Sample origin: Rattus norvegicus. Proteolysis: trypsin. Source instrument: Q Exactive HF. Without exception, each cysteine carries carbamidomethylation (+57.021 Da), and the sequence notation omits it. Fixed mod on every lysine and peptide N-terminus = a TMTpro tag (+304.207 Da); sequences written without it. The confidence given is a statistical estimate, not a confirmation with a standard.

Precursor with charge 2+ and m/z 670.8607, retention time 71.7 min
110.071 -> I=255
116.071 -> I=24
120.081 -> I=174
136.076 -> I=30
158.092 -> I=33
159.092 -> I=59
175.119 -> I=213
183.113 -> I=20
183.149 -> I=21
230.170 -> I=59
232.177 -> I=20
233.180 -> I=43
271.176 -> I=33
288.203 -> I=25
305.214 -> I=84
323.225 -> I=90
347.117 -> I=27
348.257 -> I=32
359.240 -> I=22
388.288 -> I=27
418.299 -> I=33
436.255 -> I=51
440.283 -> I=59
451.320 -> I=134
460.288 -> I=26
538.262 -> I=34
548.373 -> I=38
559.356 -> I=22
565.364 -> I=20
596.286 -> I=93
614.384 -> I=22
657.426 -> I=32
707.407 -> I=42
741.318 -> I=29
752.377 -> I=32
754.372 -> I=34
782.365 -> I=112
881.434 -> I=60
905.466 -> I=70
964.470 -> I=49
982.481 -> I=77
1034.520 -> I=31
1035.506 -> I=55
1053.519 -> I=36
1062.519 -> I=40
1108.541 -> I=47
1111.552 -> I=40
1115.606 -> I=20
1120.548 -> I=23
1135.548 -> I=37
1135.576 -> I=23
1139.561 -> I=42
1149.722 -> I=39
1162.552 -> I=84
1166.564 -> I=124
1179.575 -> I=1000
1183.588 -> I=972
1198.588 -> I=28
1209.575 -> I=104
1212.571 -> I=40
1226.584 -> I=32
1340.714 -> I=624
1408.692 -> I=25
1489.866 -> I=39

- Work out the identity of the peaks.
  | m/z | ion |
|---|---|
| 158.092 | y1-17 |
| 159.092 | imm(W) |
| 175.119 | y1 |
| 271.176 | y2-17 |
| 288.203 | y2 |
| 305.214 | tag ion |
| 359.240 | y3 |
| 436.255 | b1 |
| 460.288 | y4 |
| 559.356 | y5 |
| 596.286 | b2 |
| 754.372 | a3 |
| 782.365 | b3 |
| 881.434 | b4 |
| 905.466 | y7 |
| 964.470 | b5-18 |
| 982.481 | b5 |
| 1035.506 | b6-18 |
| 1053.519 | b6 |
| 1340.714 | p |

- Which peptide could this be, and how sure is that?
  MCWVTAIR (0.99)